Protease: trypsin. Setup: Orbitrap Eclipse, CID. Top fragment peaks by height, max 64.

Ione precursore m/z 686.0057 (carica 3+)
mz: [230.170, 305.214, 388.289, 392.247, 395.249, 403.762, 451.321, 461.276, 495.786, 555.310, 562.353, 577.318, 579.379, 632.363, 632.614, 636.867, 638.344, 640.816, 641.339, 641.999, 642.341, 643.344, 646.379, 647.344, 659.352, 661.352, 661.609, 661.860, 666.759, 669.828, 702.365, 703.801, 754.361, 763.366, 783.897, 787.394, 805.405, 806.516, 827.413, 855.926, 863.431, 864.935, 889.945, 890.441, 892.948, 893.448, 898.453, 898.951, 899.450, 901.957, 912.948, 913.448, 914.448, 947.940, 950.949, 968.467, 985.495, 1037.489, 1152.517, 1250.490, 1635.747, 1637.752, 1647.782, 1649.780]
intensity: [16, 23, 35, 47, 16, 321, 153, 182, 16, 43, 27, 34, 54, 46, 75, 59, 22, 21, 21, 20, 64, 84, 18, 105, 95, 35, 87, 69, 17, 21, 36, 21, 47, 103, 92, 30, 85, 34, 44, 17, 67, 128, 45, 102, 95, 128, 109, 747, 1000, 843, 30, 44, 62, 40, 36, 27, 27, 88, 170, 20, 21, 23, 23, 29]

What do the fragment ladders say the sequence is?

Precursor at m/z 686.0057 and 3+, hence neutral mass 2054.995 Da.

The y series goes from the C-terminus, and its starting value is water plus a proton (19.018):
y1 451.321: +432.303 = K(+304.21)
y2 579.379: +128.058 = Q
y4 806.516: +227.137 = tentatively A + R, or L/I + N, or Q + V, order unknown
MH+ minus the last y ion: 1249.49 = an unresolved gap

Reading the b ions from the N-terminus, with a proton (1.007) as the start:
b1 392.247: +391.240 = S with the terminal +304.21
b2 555.310: +163.063 = Y
b3 642.341: +87.031 = S
b4 805.405: +163.064 = Y
b5 968.467: +163.062 = Y
b(n) 1250.490: +282.023 = an unresolved gap

From these steps alone: (+304.21)-SYSYY<282.023><227.137>QK(+304.21).

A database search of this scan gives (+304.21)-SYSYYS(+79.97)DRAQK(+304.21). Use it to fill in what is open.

- S(+79.97)D: calculated 282.025, observed 282.023
- RA: calculated 227.138, observed 227.137
Total: 2054.996 Da calculated, 2054.995 Da from the precursor.

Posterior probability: 99%
Marked peaks:
* 451.321 = y1
* 579.379 = y2
* 806.516 = y4
* 403.762 = y4^2
* 461.276 = y5^2
* 392.247 = b1
* 555.310 = b2
* 642.341 = b3
* 805.405 = b4
* 968.467 = b5
* 1250.490 = b7
* 703.801 = b8^2
* 562.353 = y2-NH3
* 395.249 = y4-NH3^2
* 495.786 = y6-H3PO4^2
* 577.318 = y7-H3PO4^2
* 702.365 = y9-H3PO4^2
* 783.897 = y10-H3PO4^2
* 787.394 = b4-H2O
* 1037.489 = b6-H3PO4
* 1152.517 = b7-H3PO4
* 754.361 = b10-H3PO4^2
* 305.214 = cleaved tag